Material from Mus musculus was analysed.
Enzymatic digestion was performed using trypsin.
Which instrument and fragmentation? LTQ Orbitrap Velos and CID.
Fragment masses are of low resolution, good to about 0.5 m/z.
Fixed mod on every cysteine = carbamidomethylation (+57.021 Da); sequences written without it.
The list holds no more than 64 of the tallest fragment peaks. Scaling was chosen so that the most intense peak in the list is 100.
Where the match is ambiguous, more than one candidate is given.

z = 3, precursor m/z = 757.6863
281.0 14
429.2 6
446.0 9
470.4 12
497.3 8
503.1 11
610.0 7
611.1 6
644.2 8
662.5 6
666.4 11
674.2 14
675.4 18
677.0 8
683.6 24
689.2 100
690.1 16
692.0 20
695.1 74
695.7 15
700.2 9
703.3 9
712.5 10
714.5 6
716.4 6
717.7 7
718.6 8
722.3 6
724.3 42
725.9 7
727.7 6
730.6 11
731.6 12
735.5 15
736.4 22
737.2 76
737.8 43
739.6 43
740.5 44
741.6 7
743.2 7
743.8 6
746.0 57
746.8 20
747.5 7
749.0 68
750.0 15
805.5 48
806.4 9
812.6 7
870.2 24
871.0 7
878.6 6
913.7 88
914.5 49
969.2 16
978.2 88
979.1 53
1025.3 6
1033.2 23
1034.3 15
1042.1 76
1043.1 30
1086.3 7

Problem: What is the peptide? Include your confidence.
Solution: TSQESELNNM[Oxidation]QDLVEDFKK, near certain

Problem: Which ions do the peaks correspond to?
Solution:
429.2  b4-NH3
446.0  b4
497.3  y8++
644.2  b6-H2O
666.4  y5
692.0  y11++
695.1  y17+++
724.3  y18+++
749.0  y12++
805.5  y13++
870.2  y14++
878.6  y7
913.7  y15++
978.2  y16++
1033.2  y17-H2O++
1042.1  y17++

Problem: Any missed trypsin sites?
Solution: 1 missed, following K18.

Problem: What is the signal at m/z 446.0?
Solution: The m/z 446.0 peak is b4, meaning the first 4 residues (TSQE), charge 1+.

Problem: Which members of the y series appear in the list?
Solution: y5, y7, y8, y11, y12, y13, y14, y15, y16, y17 and y18.

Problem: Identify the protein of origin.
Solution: Keratin, type II cytoskeletal 2 epidermal (Krt2, Q3TTY5), residues 269 to 287.